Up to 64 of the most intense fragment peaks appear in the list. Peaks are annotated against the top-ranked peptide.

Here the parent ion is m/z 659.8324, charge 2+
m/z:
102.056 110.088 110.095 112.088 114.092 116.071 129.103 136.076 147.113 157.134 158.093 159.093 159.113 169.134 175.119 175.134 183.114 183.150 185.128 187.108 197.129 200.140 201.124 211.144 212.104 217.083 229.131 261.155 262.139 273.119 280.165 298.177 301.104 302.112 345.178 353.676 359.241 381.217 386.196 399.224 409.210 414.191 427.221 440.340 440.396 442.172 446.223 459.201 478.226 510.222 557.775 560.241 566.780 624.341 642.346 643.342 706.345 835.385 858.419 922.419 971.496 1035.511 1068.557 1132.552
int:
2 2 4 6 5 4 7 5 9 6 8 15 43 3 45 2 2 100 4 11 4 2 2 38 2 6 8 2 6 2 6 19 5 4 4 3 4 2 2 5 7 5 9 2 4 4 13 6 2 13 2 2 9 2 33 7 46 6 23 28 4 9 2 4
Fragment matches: 147.11 y(1) | 262.14 y(2) | 510.22 y(4) | 706.35 y(6) | 353.68 y(6)++ | 835.39 y(7) | 922.42 y(8) | 1035.51 y(9) | 1132.55 y(10) | 566.78 y(10)++ | 187.11 b(2) | 129.10 y(1)-H2O | 345.18 y(3)-CH4SO | 446.22 y(4)-CH4SO | 642.35 y(6)-CH4SO | 858.42 y(8)-CH4SO | 1068.56 y(10)-CH4SO | 557.78 y(10)-H2O++ | 159.11 a(2) | 280.17 int. PLS-H2O | 298.18 int. PLS | 427.22 int. PLSE | 560.24 int. PVTM[+15.9949]D | 102.06 imm. E
Proposed sequence: SVPLSEPVTM[+15.9949]DK
Assignment confidence: secure
Runners-up: nothing close
Mods: oxidation on M10
Chemical formula: C56H95N13O21S
Backbone bonds with an ion: 8 of 11
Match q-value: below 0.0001
From protein: RNA helicase aquarius (AQR, O60306)
Residues: 235-246
Observed mass: 1317.650 Da

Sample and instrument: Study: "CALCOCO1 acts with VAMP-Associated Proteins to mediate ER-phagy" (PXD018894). Species sampled: Homo sapiens. The sample: strain: Flp-In T-REx HEK293; material: cell lysate; genotype: stable expression of EGFP-CALCOCO1; treatment: bait: EGFP-CALCOCO1; extract: GFP immunoprecipitate. Digestion protease: trypsin. Mass spectrometer Q Exactive, fragmentation HCD.